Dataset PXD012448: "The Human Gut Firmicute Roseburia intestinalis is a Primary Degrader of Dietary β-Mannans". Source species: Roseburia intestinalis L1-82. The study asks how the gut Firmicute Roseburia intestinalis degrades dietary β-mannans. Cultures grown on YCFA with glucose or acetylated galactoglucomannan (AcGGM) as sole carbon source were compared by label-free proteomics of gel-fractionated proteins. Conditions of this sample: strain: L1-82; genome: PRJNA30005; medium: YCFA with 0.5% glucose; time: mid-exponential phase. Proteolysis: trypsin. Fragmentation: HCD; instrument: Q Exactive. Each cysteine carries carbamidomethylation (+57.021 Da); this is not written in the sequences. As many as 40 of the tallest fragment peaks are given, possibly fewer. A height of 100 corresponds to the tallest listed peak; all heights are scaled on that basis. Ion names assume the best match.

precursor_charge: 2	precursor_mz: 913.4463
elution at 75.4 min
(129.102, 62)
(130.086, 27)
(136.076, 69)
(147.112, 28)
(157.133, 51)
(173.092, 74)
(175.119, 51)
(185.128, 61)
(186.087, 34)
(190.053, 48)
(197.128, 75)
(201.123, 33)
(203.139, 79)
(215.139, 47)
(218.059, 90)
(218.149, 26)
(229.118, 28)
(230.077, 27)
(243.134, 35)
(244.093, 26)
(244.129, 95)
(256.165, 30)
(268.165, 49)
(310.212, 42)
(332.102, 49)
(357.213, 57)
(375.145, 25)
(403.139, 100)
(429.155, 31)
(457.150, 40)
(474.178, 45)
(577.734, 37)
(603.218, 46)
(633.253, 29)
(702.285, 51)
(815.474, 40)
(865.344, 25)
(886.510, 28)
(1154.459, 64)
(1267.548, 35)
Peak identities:
136.076: imm. Y
185.128: y2-H2O+
203.139: y2+
218.059: b2+
244.129: int(TAA)
256.165: y3-H2O+
332.102: b3+
357.213: int(ITAA)
375.145: a4+
403.139: b4+
457.150: b5-NH3+
474.178: b5+
603.218: b6+
702.285: b7+
865.344: b8+
1154.459: b11+
1267.548: b12+
Matches:
1) GCNAAEVYSMAIITAALA (99%)
PTMs: only the fixed ones | Formula: C78H128N20O26S2 | Calculated mass: 1824.8750 Da | Bonds covered: 10 of 17 | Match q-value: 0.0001 | Protein: Phosphate acetyltransferase (pta, C7GFE6) | Protein positions: 329-346 | Organism: Roseburia intestinalis | Stretches of unproven order: G1-C2, S9-A11, I13-A16, L17-A18